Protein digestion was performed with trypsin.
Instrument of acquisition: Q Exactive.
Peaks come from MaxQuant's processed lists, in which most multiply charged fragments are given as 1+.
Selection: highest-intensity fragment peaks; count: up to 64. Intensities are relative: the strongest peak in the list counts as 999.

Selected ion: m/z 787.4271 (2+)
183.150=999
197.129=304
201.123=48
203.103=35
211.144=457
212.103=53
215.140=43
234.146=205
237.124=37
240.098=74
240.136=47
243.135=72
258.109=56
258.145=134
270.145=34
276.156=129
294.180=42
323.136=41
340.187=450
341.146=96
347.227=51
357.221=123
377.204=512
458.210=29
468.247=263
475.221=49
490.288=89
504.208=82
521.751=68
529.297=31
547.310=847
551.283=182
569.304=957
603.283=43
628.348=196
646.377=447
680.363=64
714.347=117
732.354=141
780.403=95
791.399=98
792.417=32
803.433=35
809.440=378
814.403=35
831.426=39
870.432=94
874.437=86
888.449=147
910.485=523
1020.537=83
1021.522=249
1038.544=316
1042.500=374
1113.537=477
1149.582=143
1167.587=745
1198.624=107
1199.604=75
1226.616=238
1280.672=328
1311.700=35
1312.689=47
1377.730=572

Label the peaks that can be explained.
276.16 y2, 377.20 y3, 490.29 y4, 547.31 y5, 646.38 y6, 809.44 y7, 910.49 y8, 1038.54 y9, 1167.59 y10, 1280.67 y11, 1377.73 y12, 197.13 b2, 294.18 b3, 258.15 y2-H2O, 529.30 y5-H2O, 792.42 y7-NH3, 1020.54 y9-H2O, 1021.52 y9-NH3, 1149.58 y10-H2O, 680.36 y12-H2O++, 183.15 int(PL-CO), 211.14 int(PL), 215.14 int(IT), 240.10 int(EQ-H2O), 243.14 int(LE), 258.11 int(EQ), 340.19 int(PLE), 468.25 int(PLEQ), 732.35 int(PLEQTY)

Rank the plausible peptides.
{"PVPLEQTYVGITEK": "strong, 95%"}

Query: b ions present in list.
b2 and b3.

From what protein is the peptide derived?
U5 small nuclear ribonucleoprotein 200 kDa helicase (SNRNP200, O75643), residues 682 to 695.